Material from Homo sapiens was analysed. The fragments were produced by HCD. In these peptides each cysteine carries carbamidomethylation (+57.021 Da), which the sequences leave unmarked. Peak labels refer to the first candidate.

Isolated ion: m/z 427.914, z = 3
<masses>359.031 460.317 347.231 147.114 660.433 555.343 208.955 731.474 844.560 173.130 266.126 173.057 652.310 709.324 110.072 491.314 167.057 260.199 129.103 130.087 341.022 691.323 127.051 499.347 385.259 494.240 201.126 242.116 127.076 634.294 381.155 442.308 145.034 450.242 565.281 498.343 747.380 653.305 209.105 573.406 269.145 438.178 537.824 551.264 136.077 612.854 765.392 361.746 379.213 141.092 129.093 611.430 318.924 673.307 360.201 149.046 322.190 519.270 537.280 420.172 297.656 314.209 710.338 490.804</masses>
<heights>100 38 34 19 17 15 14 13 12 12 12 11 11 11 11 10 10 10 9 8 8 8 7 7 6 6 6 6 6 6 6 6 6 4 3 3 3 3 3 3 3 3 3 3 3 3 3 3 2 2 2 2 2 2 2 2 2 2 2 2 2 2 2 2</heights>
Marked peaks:
110.072	imm(H)
129.103	y1-H2O
130.087	y1-NH3
147.114	y1
173.057	b2
173.130	SI-CO internal
201.126	SI internal
209.105	AH internal
260.199	y2
266.126	GAH internal
314.209	SIL internal
322.190	AHL internal
347.231	y3
379.213	GAHL internal
381.155	N(deam)GAH internal
420.172	b5-H2O
438.178	b5
442.308	y4-H2O
460.317	y4
491.314	y9++
551.264	b6
555.343	y11++
573.406	y5
612.854	y12++
660.433	y6
691.323	b8-H2O
709.324	b8
731.474	y7
844.560	y8
Best hit: GN(deam)GAHLASILSLK
Assignment confidence: near certain, 99%
Alternatives: none
Molecular formula: C56H96N16O18
Calculated monoisotopic mass: 1280.7089 Da
Matched intensity: 54%
Source protein: Regenerating islet-derived protein 4 (REG4, Q9BYZ8)
Residues: 62-74
Protein's organism: Homo sapiens
Neutral mass: 1280.720 Da